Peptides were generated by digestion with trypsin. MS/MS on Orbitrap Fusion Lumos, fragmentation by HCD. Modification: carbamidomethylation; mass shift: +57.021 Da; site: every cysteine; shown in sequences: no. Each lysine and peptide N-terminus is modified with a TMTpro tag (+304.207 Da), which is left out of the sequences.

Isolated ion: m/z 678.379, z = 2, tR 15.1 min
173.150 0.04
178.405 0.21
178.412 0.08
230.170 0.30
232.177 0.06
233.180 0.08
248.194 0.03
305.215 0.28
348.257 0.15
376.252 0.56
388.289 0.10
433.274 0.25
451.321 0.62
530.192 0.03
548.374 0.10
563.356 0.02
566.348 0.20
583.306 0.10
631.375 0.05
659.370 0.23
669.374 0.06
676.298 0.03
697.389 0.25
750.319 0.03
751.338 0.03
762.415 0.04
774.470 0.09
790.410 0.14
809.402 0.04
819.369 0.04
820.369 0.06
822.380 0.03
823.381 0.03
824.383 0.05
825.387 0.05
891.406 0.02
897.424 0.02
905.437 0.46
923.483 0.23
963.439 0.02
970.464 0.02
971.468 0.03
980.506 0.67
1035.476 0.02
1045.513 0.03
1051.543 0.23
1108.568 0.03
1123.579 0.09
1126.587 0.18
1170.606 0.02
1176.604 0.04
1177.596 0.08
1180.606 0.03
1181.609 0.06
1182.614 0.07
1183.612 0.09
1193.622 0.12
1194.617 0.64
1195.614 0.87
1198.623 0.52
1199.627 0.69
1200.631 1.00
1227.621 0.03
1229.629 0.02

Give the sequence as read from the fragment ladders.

In neutral form, the 2+ precursor at m/z 678.379 has a mass of 1354.743 Da.

y ladder (C-terminus first), start = water + proton (19.018):
y1 451.321: +432.303 = K(+304.21)
y2 566.348: +115.027 = D
y3 697.389: +131.041 = M
y5 923.483: +226.094 = a mass that would fit E + P
y6 980.506: +57.023 = G
How far from the last y ion to MH+? 375.24 = A with the terminal +304.21

Starting from a proton (1.007), the b series reads from the N-terminus:
b1 376.252: +375.245 = A with the terminal +304.21
b2 433.274: +57.022 = G
b4 659.370: +226.096 = a mass that would fit E + P
b5 790.410: +131.040 = M
b6 905.437: +115.027 = D
The gap from the last b ion to the whole peptide (MH+, less water) is 432.30, which corresponds to K(+304.21)

So far the sequence reads AG[226.096]MDK, with masses in place of the unread parts.

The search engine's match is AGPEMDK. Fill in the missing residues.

PE weighs 226.095, for the gap of 226.096.
Calculated mass 1354.741 Da; observed 1354.743 Da.

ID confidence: 99%
Explained peaks: {"y1+": 451.321, "y2+": 566.348, "y3+": 697.389, "y5+": 923.483, "y6+": 980.506, "b1+": 376.252, "b2+": 433.274, "b4+": 659.370, "b5+": 790.410, "b6+": 905.437, "y4-NH3+": 809.402, "a1+": 348.257, "a4+": 631.375, "a5+": 762.415, "precursor-H2O++": 669.374, "intact tag": 305.215}